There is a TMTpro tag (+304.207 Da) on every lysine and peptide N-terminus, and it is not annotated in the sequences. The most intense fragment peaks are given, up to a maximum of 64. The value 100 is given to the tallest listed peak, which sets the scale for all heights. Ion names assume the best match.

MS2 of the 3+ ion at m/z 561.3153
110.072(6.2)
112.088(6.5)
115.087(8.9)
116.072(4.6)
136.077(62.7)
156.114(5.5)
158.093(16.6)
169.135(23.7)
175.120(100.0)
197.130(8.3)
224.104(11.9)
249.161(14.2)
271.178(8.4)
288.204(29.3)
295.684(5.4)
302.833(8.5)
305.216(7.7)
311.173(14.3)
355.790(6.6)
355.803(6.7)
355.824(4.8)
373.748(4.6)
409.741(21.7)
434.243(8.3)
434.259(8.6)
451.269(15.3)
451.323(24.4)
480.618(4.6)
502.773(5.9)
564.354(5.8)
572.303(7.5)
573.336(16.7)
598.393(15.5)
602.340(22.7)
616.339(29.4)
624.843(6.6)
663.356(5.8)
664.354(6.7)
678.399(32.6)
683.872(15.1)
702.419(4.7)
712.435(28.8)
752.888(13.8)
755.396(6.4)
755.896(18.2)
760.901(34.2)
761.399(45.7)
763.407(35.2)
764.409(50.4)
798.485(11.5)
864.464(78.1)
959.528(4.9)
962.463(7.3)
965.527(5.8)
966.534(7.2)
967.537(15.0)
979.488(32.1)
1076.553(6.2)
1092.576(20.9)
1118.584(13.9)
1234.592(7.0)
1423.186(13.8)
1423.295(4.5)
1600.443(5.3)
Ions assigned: 112.09 = imm R-NH3; 136.08 = imm Y; 158.09 = y(1)-NH3; 175.12 = y(1); 271.18 = y(2)-NH3; 288.20 = y(2); 295.68 = b(2)²⁺; 305.22 = whole tag; 409.74 = b(4)²⁺; 434.24 = y(3)-NH3; 434.26 = b(1); 451.27 = y(3); 502.77 = b(6)²⁺; 564.35 = y(4); 573.34 = b(2)-NH3; 616.34 = b(8)²⁺; 624.84 = y(10)²⁺; 678.40 = y(5); 864.46 = y(7); 962.46 = y(8)-NH3; 979.49 = y(8); 1092.58 = y(9); 1118.58 = b(7)
Assignment: ERLDGENIYIR [confident]
Calculated mass: 1680.9120 Da
Intensity explained: 50%
Bond coverage: 9 of 10
Protein: Protein 4.1 (Epb41, P48193)
Species: Mus musculus
Precursor neutral mass: 1680.924 Da

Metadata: Origin (species): Mus musculus. The sample: run type: fraction series; material: white adipose tissue; fraction: basic pH reverse phase fraction 19. Protease used: trypsin. Data were collected with HCD fragmentation on Q Exactive HF.